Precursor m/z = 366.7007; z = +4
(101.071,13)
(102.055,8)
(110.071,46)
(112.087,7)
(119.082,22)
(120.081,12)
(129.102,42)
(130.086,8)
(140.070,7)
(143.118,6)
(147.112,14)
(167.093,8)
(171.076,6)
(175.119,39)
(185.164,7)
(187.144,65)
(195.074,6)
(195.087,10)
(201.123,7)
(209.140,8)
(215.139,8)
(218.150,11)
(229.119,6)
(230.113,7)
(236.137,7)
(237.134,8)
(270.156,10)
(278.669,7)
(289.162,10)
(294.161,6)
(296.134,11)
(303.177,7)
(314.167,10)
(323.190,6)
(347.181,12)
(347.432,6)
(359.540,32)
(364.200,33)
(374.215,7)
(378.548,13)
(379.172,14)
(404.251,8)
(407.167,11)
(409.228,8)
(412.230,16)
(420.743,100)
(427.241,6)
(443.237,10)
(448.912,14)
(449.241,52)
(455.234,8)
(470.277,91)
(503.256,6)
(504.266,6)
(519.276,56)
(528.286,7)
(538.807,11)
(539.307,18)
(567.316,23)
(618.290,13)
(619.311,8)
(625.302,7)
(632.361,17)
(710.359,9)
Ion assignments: y1 175.119 | y4^2 278.669 | y6^2 364.200 | y7^2 420.743 | y8^2 470.277 | y9^2 538.807 | y9^3 359.540 | y10^2 567.316 | y10^3 378.548 | y11^3 412.230 | b2 230.113 | b10^2 503.256 | y4-NH3 539.307 | y4-NH3^2 270.156 | internal-GH-CO 167.093 | internal-GH 195.087 | internal-HV-CO 209.140 | internal-HV 237.134 | internal-TGH 296.134 | immonium Q 101.071 | immonium H 110.071 | immonium R-NH3 112.087
Putative peptide: TQTGHVLGNPQRR
Conf.: 99%
Precursor mass error: -1.1 ppm | Share of listed intensity explained: 48% | Bond coverage: 9 of 12 | Observed mass: 1462.774 Da

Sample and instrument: The origin of the sample is Homo sapiens. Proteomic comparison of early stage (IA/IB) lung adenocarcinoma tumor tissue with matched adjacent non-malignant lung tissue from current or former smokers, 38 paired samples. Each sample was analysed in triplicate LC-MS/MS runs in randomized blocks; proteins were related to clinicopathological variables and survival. Conditions of this sample: material: lung tissue; clinical group: lung adenocarcinoma tumor; method: nanoLC-MS/MS, Q Exactive Plus, data-dependent, label-free. Proteolysis was carried out with trypsin. These are HCD spectra.